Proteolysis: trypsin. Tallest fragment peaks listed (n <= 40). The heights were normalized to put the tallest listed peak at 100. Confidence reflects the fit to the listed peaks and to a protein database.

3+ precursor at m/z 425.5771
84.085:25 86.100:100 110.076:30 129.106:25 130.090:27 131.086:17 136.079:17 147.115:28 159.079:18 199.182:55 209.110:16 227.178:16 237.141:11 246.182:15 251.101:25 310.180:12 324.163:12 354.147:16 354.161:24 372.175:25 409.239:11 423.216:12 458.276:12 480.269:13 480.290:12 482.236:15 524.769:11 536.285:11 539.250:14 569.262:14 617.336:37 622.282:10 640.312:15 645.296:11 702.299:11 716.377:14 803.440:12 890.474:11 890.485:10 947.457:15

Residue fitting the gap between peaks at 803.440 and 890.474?
The separation is 87.034, consistent with serine (S) at residue mass 87.032.

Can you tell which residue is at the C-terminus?
K, that is, lysine.

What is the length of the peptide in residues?
Residues: 12.

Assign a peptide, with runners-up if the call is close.
IITGSSVHAYVK
Chance of being right: 0.99

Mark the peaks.
y1 (147.115), a2 (199.182), b2 (227.178), y2 (246.182), y3 (409.239), y4 (480.290), y10^2 (524.769), y5 (617.336), y7 (803.440), y8 (890.474)

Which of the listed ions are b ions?
b2.

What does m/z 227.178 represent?
That's b2 at m/z 227.178, in other words the first 2 residues (II), charge 1+.